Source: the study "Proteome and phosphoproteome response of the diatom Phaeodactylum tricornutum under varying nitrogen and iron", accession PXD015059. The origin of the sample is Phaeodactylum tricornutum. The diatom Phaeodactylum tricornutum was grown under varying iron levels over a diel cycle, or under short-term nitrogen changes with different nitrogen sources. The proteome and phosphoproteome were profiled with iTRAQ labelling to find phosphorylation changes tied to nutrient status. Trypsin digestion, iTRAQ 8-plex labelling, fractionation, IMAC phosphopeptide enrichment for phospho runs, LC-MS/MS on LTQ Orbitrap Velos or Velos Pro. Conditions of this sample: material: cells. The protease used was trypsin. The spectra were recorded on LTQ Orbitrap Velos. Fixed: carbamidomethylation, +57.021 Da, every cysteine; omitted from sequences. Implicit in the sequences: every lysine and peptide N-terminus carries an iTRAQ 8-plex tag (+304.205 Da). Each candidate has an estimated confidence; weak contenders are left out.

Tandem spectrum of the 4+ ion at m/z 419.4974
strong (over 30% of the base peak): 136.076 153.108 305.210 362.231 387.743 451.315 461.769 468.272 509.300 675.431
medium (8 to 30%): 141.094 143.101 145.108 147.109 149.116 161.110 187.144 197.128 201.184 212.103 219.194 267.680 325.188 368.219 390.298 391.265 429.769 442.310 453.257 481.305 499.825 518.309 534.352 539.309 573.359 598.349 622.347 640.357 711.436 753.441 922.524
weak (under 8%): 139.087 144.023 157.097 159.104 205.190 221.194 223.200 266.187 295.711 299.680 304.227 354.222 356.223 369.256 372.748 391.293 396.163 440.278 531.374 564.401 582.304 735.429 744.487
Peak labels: {"y(1)+": 451.315, "y(5)++": 461.769, "whole tag": 305.210, "Y immonium": 136.076, "b(1)+": 468.272, "y(2)+": 598.349, "b(3)-H2O+": 622.347, "b(3)+": 640.357, "b(2)+": 539.309, "y(5)-CH4SO++": 429.769, "b(4)+": 753.441, "y(2)-CH4SO+": 534.352, "y(6)++": 518.309, "y(5)-NH3++": 453.257, "internal LPN": 325.188, "y(3)+": 711.436, "y(5)+": 922.524, "y(2)-CH4SO++": 267.680, "b(4)-H2O+": 735.429, "a(1)+": 440.278, "y(3)++": 356.223, "y(2)++": 299.680}
Leading candidate: YATLPNIM[Oxidation]K
ID confidence: 99%
Formula: C62[13C]14H127N17[15N]2O20S; Monoisotopic mass: 1673.9636 Da; Precursor mass error: -1.8 ppm; Intensity explained: 47%; Backbone bonds with an ion: 7 of 8; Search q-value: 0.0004; From protein: Electron transfer flavoprotein alpha/beta-subunit N-terminal domain-containing protein (PTTT1_LOCUS5013, A0A8J9WZ71); Location: 151-159; Protein's organism: Phaeodactylum tricornutum; Observed mass: 1673.960 Da; Order taken from the database: P5-N6